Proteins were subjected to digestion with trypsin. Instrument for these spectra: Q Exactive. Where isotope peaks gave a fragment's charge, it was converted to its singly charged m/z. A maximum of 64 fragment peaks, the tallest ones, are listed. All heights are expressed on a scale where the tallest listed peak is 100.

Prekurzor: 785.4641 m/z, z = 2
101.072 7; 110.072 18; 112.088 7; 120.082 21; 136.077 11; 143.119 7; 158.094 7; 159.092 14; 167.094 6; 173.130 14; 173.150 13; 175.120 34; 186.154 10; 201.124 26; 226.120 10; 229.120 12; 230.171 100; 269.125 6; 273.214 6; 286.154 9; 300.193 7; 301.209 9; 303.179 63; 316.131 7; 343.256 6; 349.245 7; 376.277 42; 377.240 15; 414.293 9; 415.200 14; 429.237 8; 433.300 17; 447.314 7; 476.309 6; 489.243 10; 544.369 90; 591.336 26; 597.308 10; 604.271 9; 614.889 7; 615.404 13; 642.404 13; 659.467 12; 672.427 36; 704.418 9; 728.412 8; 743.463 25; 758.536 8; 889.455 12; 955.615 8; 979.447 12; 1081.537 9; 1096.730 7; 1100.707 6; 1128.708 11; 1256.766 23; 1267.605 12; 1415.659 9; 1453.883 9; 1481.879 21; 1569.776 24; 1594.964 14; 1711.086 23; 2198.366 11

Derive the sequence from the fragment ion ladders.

Neutral mass 1568.914 Da (precursor m/z 785.4641, 2+).

y fragments, read from the C-terminus, starting with one water and one proton (19.018):
y1 376.277: +357.259 = K(+229.16)
y2 447.314: +71.037 = A
y3 544.369: +97.055 = P
y4 615.404: +71.035 = A
y5 672.427: +57.023 = G
y6 743.463: +71.036 = A
y8 955.615: +212.152 = a gap that may be L/I + V (this step gives no order)
What is left from the last y ion to MH+: 614.31 = residues left unassigned

Reading from the N-terminal end, the b series starts at a proton (1.007):
b2 201.124: +200.117 = a gap that may be L/I + S, or T + V (this step gives no order)
b3 300.193: +99.069 = V
b4 429.237: +129.044 = E

Given the precursor mass, the b ion at 429.237 and the y ion at 955.615 break bonds that are 186.08 apart: W

Putting the steps together: <gap 200.117>VEW<gap 212.152>AGAPAK[TMT6plex]. This is not a full sequence.

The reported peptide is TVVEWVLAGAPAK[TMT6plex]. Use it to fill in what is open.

200.117: TV, 200.116 by calculation
212.152: VL, 212.152 by calculation
Its calculated mass is 1568.913 Da, and the precursor gives 1568.914.

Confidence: firm, 99%
Peak annotations:
- 376.277: y1
- 447.314: y2
- 544.369: y3
- 615.404: y4
- 672.427: y5
- 743.463: y6
- 955.615: y8
- 201.124: b2
- 300.193: b3
- 429.237: b4
- 597.308: b5-H2O
- 173.130: a2
- 226.120: internal-GAP
- 415.200: internal-VEW
- 159.092: imm W
- 230.171: intact tag